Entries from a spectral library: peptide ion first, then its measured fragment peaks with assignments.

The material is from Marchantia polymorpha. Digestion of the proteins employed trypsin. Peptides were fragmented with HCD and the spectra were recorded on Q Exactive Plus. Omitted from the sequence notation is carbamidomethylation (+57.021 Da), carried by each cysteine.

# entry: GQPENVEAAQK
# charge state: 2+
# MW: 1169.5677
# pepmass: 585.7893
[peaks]
[100.90, 55]
[101.07, 110] <immonium Q>
[110.07, 109]
[129.07, 303]
[129.10, 430] <y1-H2O>
[130.09, 149] <y1-NH3>
[136.08, 63]
[141.07, 122]
[147.11, 441] <y1>
[152.03, 123]
[157.10, 72]
[169.06, 469] <b2-NH3>
[175.12, 212]
[186.09, 490] <b2>
[199.07, 54]
[199.11, 212] <int PE-CO>
[201.12, 56]
[216.10, 110] <int EN-CO>
[227.10, 262] <int PE>
[228.13, 84]
[244.09, 361] <int EN>
[260.20, 69]
[282.15, 72]
[283.15, 107]
[289.67, 77]
[290.29, 50]
[304.16, 406]
[305.16, 51]
[310.18, 69]
[341.15, 174] <int PEN>
[343.16, 221] <int ENV>
[346.21, 64] <y3>
[351.20, 138]
[357.66, 86]
[374.24, 50]
[411.16, 54]
[414.20, 70]
[417.24, 157] <y4>
[440.22, 76] <int PENV>
[450.27, 114]
[463.74, 104]
[484.74, 100] <y9-NH3(2+)>
[493.25, 999] <y9(2+)>
[503.17, 106]
[507.29, 219]
[517.23, 53]
[546.29, 235] <y5>
[567.27, 106]
[568.35, 76]
[576.77, 59]
[577.26, 194]
[578.33, 84]
[640.29, 84] <int PENVEA>
[645.35, 96] <y6>
[694.31, 53]
[711.32, 84]
[714.32, 206]
[759.40, 406] <y7>
[760.40, 78]
[827.39, 168]
[888.44, 261] <y8>
[889.43, 58]
[926.46, 133]
[985.49, 795] <y9>
END
Assignment confidence: near certain

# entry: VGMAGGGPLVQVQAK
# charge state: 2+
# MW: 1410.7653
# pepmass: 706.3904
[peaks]
[101.07, 130] <immonium Q>
[102.06, 156]
[104.05, 755] <immonium M>
[120.08, 254]
[129.10, 480] <a2>
[130.09, 211] <y1-NH3>
[136.08, 248]
[143.12, 94]
[147.11, 223] <y1>
[157.10, 176] <b2>
[170.90, 79]
[171.11, 80]
[171.15, 136]
[175.09, 97]
[175.11, 113]
[175.12, 220]
[185.09, 84]
[197.13, 73]
[200.14, 130] <y2-H2O>
[201.09, 177]
[201.12, 121] <y2-NH3>
[215.14, 122]
[218.15, 208] <y2>
[228.13, 143] <int VQ>
[235.11, 103]
[243.11, 159]
[260.11, 154] <int GMA>
[266.15, 107]
[288.14, 544] <b3>
[331.18, 129] <a4>
[340.20, 76]
[346.21, 153] <y3>
[359.17, 100] <b4>
[374.14, 74]
[441.77, 135] <y8(2+)>
[445.28, 247] <y4>
[481.28, 109]
[481.76, 85]
[502.24, 80]
[512.23, 95] <b7-H2O>
[527.30, 102]
[556.30, 139] <y5-NH3>
[573.34, 420] <y5>
[604.80, 87]
[621.33, 115]
[622.34, 160]
[641.31, 80]
[672.41, 197] <y6>
[683.35, 110]
[683.85, 100]
[720.40, 124]
[721.40, 163]
[849.49, 96]
[882.54, 434] <y8>
[938.47, 92]
[939.57, 296] <y9>
[951.95, 92]
[964.51, 104]
[996.58, 402] <y10>
[997.57, 95]
[1053.60, 999] <y11>
[1124.64, 431] <y12>
[1125.63, 100]
[1208.58, 81]
END
Assignment confidence: near certain

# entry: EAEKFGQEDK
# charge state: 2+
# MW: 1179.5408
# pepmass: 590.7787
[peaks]
[101.07, 100] <immonium Q>
[102.06, 197] <a1>
[104.07, 131]
[122.08, 153]
[128.07, 67]
[129.10, 999] <y1-H2O>
[130.09, 284] <y1-NH3>
[130.83, 66]
[136.08, 74]
[147.11, 510] <y1>
[155.08, 166]
[157.13, 83]
[163.54, 67]
[170.69, 71]
[173.09, 320] <a2>
[175.12, 132]
[183.08, 124] <b2-H2O>
[185.13, 96]
[201.09, 165] <b2>
[210.75, 64]
[211.10, 86]
[214.12, 122]
[216.14, 71]
[218.15, 134]
[234.14, 192]
[240.13, 210]
[262.14, 422] <y2>
[267.37, 81]
[270.18, 80]
[327.20, 102]
[347.23, 99]
[348.23, 112]
[354.97, 72]
[359.20, 88]
[373.17, 85] <y3-H2O>
[419.24, 192]
[426.22, 128] <y7(2+)>
[445.59, 74]
[481.73, 94] <y8-H2O(2+)>
[526.26, 185] <y9(2+)>
[529.30, 100]
[547.31, 165]
[563.32, 199]
[572.34, 287]
[573.30, 106]
[576.26, 429] <y5>
[581.77, 754] <parent-H2O(2+)>
[587.28, 138] <b5-H2O>
[682.68, 89]
[723.33, 647] <y6>
[851.42, 172] <y7>
[980.46, 148] <y8>
[1034.43, 86]
[1067.31, 95]
END
Assignment confidence: near certain

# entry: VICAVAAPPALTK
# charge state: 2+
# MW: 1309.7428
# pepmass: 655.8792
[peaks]
[120.08, 114]
[129.10, 182] <y1-H2O>
[130.09, 122] <y1-NH3>
[133.04, 228] <immonium C(cam)>
[136.08, 256]
[143.12, 906]
[147.08, 88]
[147.11, 203] <y1>
[157.13, 98]
[169.10, 120]
[171.11, 389]
[173.09, 146]
[175.07, 104]
[175.12, 433]
[185.13, 137]
[185.16, 316] <a2>
[201.09, 225]
[201.12, 153]
[204.08, 143]
[207.11, 143]
[213.16, 230] <b2>
[228.13, 89]
[229.12, 138]
[232.07, 227]
[235.11, 186]
[240.13, 173] <int AAP>
[242.15, 150] <int AVA>
[247.11, 179]
[248.16, 216] <y2>
[258.14, 124]
[331.14, 336] <int CAV>
[345.22, 160]
[353.22, 88]
[359.24, 103]
[373.19, 226] <b3>
[430.24, 270]
[444.23, 208] <b4>
[476.29, 145]
[522.31, 179]
[582.25, 100]
[593.34, 421]
[626.39, 999] <y6>
[639.31, 117]
[695.33, 124]
[697.42, 327] <y7>
[763.44, 341]
[768.46, 482] <y8>
[810.36, 181]
[867.53, 308] <y9>
[878.47, 258]
[881.40, 200]
[938.56, 195] <y10>
[951.55, 131]
[965.50, 261]
[966.49, 103]
[971.46, 89]
[973.56, 115]
[976.50, 137]
[996.43, 244]
[1052.54, 170]
[1070.54, 145]
[1098.58, 117]
[1109.50, 94]
[1139.57, 347]
END
Assignment confidence: near certain